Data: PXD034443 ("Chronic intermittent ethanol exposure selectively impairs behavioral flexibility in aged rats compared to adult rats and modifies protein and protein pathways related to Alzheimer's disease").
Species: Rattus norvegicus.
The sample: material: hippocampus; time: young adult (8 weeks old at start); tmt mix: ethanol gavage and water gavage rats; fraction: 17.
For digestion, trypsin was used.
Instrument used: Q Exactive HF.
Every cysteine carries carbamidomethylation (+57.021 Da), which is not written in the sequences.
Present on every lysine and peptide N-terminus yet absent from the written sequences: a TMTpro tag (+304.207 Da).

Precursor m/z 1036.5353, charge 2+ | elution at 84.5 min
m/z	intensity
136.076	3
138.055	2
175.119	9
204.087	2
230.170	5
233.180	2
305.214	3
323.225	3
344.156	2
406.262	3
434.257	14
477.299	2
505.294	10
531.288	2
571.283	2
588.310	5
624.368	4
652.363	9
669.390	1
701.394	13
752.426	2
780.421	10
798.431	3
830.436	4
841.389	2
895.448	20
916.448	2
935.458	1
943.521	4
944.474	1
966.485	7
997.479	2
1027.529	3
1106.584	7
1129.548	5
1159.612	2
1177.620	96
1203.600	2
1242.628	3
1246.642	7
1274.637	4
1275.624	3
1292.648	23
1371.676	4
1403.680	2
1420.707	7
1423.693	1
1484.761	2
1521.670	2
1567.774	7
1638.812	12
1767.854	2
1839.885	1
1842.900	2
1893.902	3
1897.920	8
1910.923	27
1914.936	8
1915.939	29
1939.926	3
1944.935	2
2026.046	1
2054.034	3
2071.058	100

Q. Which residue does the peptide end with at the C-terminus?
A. Arginine (R)

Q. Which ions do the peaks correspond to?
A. 136.076 is Y immonium | 175.119 is y1 | 305.214 is tag ion | 344.156 is y3-NH3 | 406.262 is a1 | 434.257 is b1 | 477.299 is a2 | 505.294 is b2 | 531.288 is y5 | 571.283 is y6-NH3 | 588.310 is y6 | 624.368 is a3 | 652.363 is b3 | 701.394 is y7 | 752.426 is a4 | 780.421 is b4 | 830.436 is y8 | 895.448 is b5 | 943.521 is y9 | 966.485 is b6 | 1027.529 is parent-H2O²⁺ | 1106.584 is y10 | 1129.548 is b7 | 1159.612 is y11-H2O | 1177.620 is y11 | 1242.628 is b8 | 1274.637 is y12-H2O | 1275.624 is y12-NH3 | 1292.648 is y12 | 1371.676 is b9 | 1403.680 is y13-NH3 | 1420.707 is y13 | 1484.761 is b10 | 1567.774 is y14 | 1638.812 is y15

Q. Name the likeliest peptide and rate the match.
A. EAFQN[+0.9840]AYLELGGLGER, 0.99

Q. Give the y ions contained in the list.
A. y1, y5, y6, y7, y8, y9, y10, y11, y12, y13, y14 and y15.

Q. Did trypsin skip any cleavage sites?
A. No missed sites.